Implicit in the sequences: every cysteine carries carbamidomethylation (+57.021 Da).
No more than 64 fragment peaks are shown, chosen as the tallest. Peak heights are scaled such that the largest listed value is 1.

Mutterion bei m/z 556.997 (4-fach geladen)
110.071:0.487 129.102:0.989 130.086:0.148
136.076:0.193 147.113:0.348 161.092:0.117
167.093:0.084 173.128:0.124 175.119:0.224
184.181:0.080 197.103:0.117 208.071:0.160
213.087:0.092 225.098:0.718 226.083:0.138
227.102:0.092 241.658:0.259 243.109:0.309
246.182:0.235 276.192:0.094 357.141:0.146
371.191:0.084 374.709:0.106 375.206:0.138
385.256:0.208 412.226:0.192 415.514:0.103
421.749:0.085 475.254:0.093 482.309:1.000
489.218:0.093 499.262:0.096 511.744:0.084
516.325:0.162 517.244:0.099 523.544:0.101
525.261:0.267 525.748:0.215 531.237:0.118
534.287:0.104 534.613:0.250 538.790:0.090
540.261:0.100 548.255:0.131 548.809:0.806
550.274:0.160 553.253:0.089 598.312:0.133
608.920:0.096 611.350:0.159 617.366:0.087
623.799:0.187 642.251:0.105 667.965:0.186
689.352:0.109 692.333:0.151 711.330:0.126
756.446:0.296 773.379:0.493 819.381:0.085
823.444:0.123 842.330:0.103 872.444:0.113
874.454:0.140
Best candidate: SHTSNDEAHYM(+15.99)STHEPPIR
Confidence: 99%
Elemental formula: C92H137N29O34S; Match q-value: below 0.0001; Measured neutral mass: 2223.959 Da
Fragment annotation:
110.071:0.487 [H immonium] 129.102:0.989 [unassigned] 130.086:0.148 [unassigned]
136.076:0.193 [Y immonium] 147.113:0.348 [unassigned] 161.092:0.117 [unassigned]
167.093:0.084 [unassigned] 173.128:0.124 [unassigned] 175.119:0.224 [y1]
184.181:0.080 [unassigned] 197.103:0.117 [a2] 208.071:0.160 [unassigned]
213.087:0.092 [unassigned] 225.098:0.718 [b2] 226.083:0.138 [unassigned]
227.102:0.092 [unassigned] 241.658:0.259 [y4++] 243.109:0.309 [unassigned]
246.182:0.235 [unassigned] 276.192:0.094 [unassigned] 357.141:0.146 [unassigned]
371.191:0.084 [unassigned] 374.709:0.106 [y6++] 375.206:0.138 [unassigned]
385.256:0.208 [y3] 412.226:0.192 [unassigned] 415.514:0.103 [unassigned]
421.749:0.085 [unassigned] 475.254:0.093 [unassigned] 482.309:1.000 [y4]
489.218:0.093 [unassigned] 499.262:0.096 [unassigned] 511.744:0.084 [unassigned]
516.325:0.162 [unassigned] 517.244:0.099 [unassigned] 523.544:0.101 [unassigned]
525.261:0.267 [unassigned] 525.748:0.215 [unassigned] 531.237:0.118 [unassigned]
534.287:0.104 [unassigned] 534.613:0.250 [unassigned] 538.790:0.090 [unassigned]
540.261:0.100 [unassigned] 548.255:0.131 [unassigned] 548.809:0.806 [unassigned]
550.274:0.160 [unassigned] 553.253:0.089 [unassigned] 598.312:0.133 [unassigned]
608.920:0.096 [unassigned] 611.350:0.159 [y5] 617.366:0.087 [unassigned]
623.799:0.187 [y10++] 642.251:0.105 [b6] 667.965:0.186 [unassigned]
689.352:0.109 [unassigned] 692.333:0.151 [y11++] 711.330:0.126 [unassigned]
756.446:0.296 [unassigned] 773.379:0.493 [unassigned] 819.381:0.085 [unassigned]
823.444:0.123 [unassigned] 842.330:0.103 [b8] 872.444:0.113 [unassigned]
874.454:0.140 [unassigned]

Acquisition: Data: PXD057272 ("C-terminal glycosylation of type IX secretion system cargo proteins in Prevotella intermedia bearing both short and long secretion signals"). Origin (species): Prevotella intermedia ATCC 25611 = DSM 20706. Sample details: strain: ATCC 25611; medium: brain-heart infusion and tryptic soy broth with hemin, vitamin K and cysteine; time: 24 h growth. The sample was digested using trypsin. MS used: Orbitrap Fusion Lumos.